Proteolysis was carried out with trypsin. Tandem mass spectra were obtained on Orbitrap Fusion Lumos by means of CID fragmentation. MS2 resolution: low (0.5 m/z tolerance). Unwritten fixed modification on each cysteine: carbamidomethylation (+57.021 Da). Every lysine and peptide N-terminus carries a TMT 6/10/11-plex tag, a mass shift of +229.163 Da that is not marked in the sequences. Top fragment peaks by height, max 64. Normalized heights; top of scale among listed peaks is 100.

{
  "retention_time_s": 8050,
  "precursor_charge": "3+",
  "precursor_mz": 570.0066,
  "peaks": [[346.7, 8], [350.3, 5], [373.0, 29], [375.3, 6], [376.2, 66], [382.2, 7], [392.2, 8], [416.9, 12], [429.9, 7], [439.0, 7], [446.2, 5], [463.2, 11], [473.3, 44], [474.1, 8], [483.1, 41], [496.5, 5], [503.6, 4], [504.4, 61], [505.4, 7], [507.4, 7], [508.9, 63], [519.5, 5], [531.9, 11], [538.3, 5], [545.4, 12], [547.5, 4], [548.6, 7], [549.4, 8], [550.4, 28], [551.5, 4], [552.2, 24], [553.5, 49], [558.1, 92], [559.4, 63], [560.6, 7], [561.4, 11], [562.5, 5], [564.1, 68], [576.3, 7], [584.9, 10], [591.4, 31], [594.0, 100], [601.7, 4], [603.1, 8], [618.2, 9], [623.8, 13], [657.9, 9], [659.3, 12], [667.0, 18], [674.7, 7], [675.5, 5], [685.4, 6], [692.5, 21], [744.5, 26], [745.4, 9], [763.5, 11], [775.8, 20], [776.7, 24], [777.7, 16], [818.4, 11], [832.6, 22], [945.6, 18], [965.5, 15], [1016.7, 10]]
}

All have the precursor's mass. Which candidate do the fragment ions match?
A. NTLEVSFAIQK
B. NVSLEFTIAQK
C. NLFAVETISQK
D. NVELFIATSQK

Option D: NVELFIATSQK. b and y ions that find a matching peak: 4 for A, 2 for B, 4 for C and 12 for D.

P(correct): 99%
Labelled peaks: {"y4²⁺": 346.7, "y1": 376.2, "y5²⁺": 382.2, "b5²⁺": 416.9, "y6²⁺": 439.0, "b6²⁺": 473.3, "y2": 504.4, "y2 isotope": 505.4, "b7²⁺": 508.9, "b8-H2O²⁺": 550.4, "precursor-H2O³⁺": 564.1, "y3": 591.4, "b9-H2O²⁺": 594.0, "b9²⁺": 603.1, "b10-H2O²⁺": 657.9, "b10²⁺": 667.0, "b4": 685.4, "y4": 692.5, "y5": 763.5, "b5": 832.6, "b6": 945.6, "b7": 1016.7}